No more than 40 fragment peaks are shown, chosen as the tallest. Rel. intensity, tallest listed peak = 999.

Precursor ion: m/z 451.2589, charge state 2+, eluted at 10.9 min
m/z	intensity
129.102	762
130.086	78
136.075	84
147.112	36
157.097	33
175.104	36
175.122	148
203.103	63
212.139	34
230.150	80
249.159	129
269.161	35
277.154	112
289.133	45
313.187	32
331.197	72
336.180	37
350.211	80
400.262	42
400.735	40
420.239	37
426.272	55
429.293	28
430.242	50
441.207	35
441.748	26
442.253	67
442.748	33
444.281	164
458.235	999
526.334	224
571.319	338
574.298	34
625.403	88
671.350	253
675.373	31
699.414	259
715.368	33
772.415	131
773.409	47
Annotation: {"y4": 458.24, "y5 +I": 571.32, "y6 +K": 699.41, "y6++": 350.21, "y7++ +T": 400.74, "b2 +TT": 203.10, "b3 +K": 331.20, "b4 +I": 444.28, "y4-NH3": 441.21, "y5-H2O++": 277.15, "b3-H2O": 313.19, "b4-H2O": 426.27, "parent-H2O++": 442.25, "parent-NH3++": 442.75, "internal TK-H2O": 212.14, "internal TK": 230.15}
Rank 1: TTKIPADR (very strong, 99%)
Elemental formula: C38H68N12O13
Error: +0.4 ppm
Share of listed intensity explained: 50%
Cleavages seen: 4 of 7
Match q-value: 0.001
Observed mass: 900.503 Da
Cleavage: one end was not made by the enzyme
Residues the ladder does not order: P5-R8

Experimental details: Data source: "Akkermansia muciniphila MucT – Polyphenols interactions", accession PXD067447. Material from Akkermansia muciniphila ATCC BAA-835 was analysed. Sample details: strain: MucT (ATCC BAA-835); material: cells; medium: basal medium; treatment: vehicle control; time: 21 h. Digestion enzyme: trypsin. How were the spectra acquired? On Orbitrap Exploris 480, using HCD.